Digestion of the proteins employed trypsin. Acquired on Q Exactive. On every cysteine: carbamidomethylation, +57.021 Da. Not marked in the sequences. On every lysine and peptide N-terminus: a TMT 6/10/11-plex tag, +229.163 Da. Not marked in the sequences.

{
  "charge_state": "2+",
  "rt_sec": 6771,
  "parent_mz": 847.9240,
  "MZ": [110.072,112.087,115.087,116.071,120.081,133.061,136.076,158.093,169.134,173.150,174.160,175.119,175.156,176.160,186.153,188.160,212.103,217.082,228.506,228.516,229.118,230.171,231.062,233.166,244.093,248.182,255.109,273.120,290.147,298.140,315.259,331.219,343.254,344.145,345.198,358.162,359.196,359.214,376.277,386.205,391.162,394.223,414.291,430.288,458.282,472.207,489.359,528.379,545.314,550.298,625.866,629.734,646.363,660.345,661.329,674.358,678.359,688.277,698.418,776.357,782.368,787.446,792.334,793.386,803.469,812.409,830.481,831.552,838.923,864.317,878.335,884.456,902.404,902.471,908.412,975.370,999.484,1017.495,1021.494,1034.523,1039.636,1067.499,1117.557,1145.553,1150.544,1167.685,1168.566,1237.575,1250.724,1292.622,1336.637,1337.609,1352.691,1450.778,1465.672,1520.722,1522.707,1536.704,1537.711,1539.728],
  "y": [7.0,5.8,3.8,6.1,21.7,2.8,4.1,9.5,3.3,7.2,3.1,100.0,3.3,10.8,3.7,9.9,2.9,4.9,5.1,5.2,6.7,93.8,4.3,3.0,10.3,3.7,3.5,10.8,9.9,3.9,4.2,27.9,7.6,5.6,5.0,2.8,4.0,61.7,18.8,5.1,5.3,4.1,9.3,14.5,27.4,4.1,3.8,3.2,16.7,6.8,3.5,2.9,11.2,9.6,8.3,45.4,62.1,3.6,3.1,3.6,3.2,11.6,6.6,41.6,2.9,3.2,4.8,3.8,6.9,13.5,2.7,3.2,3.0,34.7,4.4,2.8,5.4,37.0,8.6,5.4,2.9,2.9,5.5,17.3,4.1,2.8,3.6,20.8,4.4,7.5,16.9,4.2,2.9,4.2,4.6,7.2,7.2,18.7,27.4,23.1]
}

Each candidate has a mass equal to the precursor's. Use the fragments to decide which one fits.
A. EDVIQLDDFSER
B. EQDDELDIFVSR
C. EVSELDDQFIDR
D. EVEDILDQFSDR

Option C: EVSELDDQFIDR. b and y ions matched to peaks: 4 for A, 4 for B, 20 for C and 7 for D.

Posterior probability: 0.99
Explained peaks: 112.087: imm(R-17); 120.081: imm(F); 158.093: y1-17; 175.119: y1; 217.082: int SE; 229.118: int LD; 230.171: cleaved tag; 231.062: int DD; 244.093: int DQ; 273.120: y2-17; 290.147: y2; 331.219: a1; 344.145: int LDD; 358.162: int ELD; 359.214: b1; 386.205: y3-17; 391.162: int DQF; 430.288: a2; 458.282: b2; 472.207: int LDDQ; 545.314: b3; 550.298: y4; 646.363: a4; 660.345: y5-18; 661.329: y5-17; 674.358: b4; 678.359: y5; 776.357: y6-17; 787.446: b5; 793.386: y6; 838.923: parent-18(2+); 884.456: b6-18; 902.471: b6; 908.412: y7; 999.484: b7-18; 1017.495: b7; 1021.494: y8; 1117.557: a8; 1145.553: b8; 1150.544: y9; 1237.575: y10; 1292.622: b9; 1336.637: y11; 1520.722: b11